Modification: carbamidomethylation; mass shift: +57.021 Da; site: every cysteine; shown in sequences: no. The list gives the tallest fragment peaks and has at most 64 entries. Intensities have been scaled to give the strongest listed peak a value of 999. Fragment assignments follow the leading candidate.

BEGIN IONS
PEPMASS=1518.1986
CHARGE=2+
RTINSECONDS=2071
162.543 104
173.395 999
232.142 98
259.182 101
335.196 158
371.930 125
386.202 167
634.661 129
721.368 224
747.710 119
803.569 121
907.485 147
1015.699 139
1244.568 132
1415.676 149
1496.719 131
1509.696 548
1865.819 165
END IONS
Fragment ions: 335.196 y3 +TSK; 721.368 y7; 907.485 y9 +SV; 1509.696 y14; 386.202 b4
Top candidate: SGLQYTYTYATNYSHNYTSVSEGLTSK
Certainty: possible
Also possible: none
Precursor neutral mass: 3034.383 Da

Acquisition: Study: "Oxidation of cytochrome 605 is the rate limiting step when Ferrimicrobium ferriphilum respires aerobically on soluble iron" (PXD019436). This one is from Ferrimicrobium acidiphilum DSM 19497. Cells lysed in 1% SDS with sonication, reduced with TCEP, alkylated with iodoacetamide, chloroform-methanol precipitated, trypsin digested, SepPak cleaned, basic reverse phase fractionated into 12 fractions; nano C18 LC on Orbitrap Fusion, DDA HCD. Conditions of this sample: run type: fraction series; strain: DSM 19497; material: cells; fraction: basic reverse phase fraction 04. The proteins were cleaved with trypsin. Fragmentation: HCD; instrument: Orbitrap Fusion.